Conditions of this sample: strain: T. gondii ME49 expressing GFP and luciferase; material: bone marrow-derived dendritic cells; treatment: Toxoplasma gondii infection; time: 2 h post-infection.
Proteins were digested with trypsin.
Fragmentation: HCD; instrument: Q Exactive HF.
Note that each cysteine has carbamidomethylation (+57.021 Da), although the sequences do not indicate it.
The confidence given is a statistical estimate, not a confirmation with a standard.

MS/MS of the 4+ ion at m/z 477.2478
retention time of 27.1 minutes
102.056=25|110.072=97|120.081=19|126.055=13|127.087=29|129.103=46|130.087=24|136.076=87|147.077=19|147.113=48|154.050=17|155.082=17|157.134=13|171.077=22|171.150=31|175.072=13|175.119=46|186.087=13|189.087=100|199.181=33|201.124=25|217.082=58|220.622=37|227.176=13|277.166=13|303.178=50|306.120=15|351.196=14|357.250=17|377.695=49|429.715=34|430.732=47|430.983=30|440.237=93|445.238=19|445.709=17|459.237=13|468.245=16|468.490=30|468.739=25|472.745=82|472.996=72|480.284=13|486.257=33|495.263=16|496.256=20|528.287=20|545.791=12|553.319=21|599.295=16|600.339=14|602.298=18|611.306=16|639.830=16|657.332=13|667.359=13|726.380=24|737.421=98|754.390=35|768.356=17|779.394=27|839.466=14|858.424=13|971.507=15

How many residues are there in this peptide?
16 residues long.

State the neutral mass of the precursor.
1904.962 Da, calculated as (m/z − 1.00728) × 4.

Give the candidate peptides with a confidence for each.
* EGHGRPIELYSNLHQR [secure]

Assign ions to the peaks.
- y1, 175.119
- y2, 303.178
- y3, 440.237
- y3^2, 220.622
- y4, 553.319
- y4^2, 277.166
- y5, 667.359
- y6, 754.390
- y7^2, 459.237
- y13^3, 528.287
- y14^4, 430.732
- b9^2, 495.263
- b3-18, 306.120
- b8-18, 858.424
- b8-18^2, 429.715
- b9-18, 971.507
- b9-18^2, 486.257
- b11-18^2, 611.306
- a1, 102.056
- precursor-18^4, 472.745
- precursor-17^4, 472.996
- imm(H), 110.072
- imm(Y), 136.076
- y14^4+i, 430.983